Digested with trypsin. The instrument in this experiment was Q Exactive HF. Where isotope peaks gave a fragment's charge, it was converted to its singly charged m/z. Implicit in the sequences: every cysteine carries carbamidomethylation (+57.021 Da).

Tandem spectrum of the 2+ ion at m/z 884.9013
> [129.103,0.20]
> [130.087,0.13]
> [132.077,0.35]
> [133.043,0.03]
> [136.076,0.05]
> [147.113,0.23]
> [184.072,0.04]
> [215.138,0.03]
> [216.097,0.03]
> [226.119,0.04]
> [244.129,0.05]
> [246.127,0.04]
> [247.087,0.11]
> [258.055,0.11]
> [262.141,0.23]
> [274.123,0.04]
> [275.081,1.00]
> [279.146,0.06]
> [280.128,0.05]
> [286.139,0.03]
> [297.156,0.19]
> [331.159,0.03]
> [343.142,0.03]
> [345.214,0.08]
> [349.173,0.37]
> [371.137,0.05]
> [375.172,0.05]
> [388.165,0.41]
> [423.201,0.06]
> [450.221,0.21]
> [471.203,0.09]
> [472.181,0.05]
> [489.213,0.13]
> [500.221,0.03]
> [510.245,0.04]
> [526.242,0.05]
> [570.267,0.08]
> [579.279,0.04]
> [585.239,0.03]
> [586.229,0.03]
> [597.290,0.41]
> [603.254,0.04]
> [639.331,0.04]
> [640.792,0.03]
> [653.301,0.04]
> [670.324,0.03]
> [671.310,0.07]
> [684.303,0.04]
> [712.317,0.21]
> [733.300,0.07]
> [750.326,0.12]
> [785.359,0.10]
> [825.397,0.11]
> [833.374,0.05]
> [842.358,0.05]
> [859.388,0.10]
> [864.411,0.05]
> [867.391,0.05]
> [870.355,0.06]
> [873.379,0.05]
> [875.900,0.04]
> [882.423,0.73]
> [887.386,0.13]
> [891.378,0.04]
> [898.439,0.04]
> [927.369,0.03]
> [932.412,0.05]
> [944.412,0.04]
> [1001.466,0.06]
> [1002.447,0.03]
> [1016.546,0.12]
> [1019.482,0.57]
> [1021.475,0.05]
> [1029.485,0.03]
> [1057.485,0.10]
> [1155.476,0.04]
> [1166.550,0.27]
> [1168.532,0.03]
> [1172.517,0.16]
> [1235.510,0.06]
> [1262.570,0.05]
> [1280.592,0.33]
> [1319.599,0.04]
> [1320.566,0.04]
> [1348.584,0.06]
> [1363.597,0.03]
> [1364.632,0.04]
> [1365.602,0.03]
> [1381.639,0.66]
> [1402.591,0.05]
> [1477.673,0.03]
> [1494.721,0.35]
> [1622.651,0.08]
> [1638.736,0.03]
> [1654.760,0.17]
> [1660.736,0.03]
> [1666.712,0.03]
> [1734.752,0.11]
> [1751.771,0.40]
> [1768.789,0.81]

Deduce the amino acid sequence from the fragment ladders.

The neutral mass is 1767.788 Da for the 2+ precursor at m/z 884.9013.

With water plus a proton (19.018) as the starting point, the y ladder from the C-terminus reads:
y1 147.113: +128.095 = K
y2 262.141: +115.028 = D
y3 349.173: +87.032 = S
y4 450.221: +101.048 = T
y5 597.290: +147.069 = F
y6 712.317: +115.027 = D
y7 825.397: +113.080 = L/I
y8 882.423: +57.026 = G
y9 1019.482: +137.059 = H
y10 1166.550: +147.068 = F
y11 1280.592: +114.042 = N
y12 1381.639: +101.047 = T
y13 1494.721: +113.082 = L/I
y14 1654.760: +160.039 = C(+57.02)
Intact peptide (MH+) less the final y ion: 114.04 = N

Stepping through the b ions from the N-terminus, beginning from a proton (1.007):
b2 275.081: +274.074 = maybe C(+57.02) + N; order not shown
b3 388.165: +113.084 = L/I
b4 489.213: +101.048 = T
b5 603.254: +114.041 = N
b6 750.326: +147.072 = F
b7 887.386: +137.060 = H
b8 944.412: +57.026 = G
b9 1057.485: +113.073 = L/I
b10 1172.517: +115.032 = D

NCLTNFHGLDFTSDK, calculated mass 1767.789 Da, is the peptide that was matched. Telling L from I takes more than these masses.

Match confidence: 0.99
Marked peaks: y1 = 147.113, y2 = 262.141, y3 = 349.173, y4 = 450.221, y5 = 597.290, y6 = 712.317, y7 = 825.397, y8 = 882.423, y9 = 1019.482, y9^2 = 510.245, y10 = 1166.550, y11 = 1280.592, y12 = 1381.639, y13 = 1494.721, y14 = 1654.760, b2 = 275.081, b3 = 388.165, b4 = 489.213, b5 = 603.254, b6 = 750.326, b7 = 887.386, b8 = 944.412, b9 = 1057.485, b10 = 1172.517, y1-H2O = 129.103, y1-NH3 = 130.087, y2-H2O = 244.129, y3-H2O = 331.159, y5-H2O = 579.279, y8-H2O = 864.411, y9-H2O = 1001.466, y9-NH3 = 1002.447, b2-NH3 = 258.055, b3-NH3 = 371.137, b4-H2O = 471.203, b5-NH3 = 586.229, b6-NH3 = 733.300, b7-NH3 = 870.355, a2 = 247.087, a7 = 859.388, parent-H2O^2 = 875.900, parent = 1768.789, internal-LT = 215.138, internal-TN = 216.097, internal-CL-CO = 246.127, internal-CL = 274.123, internal-GLD = 286.139, internal-CLT = 375.172, internal-HGLD = 423.201, imm(C(cam)) = 133.043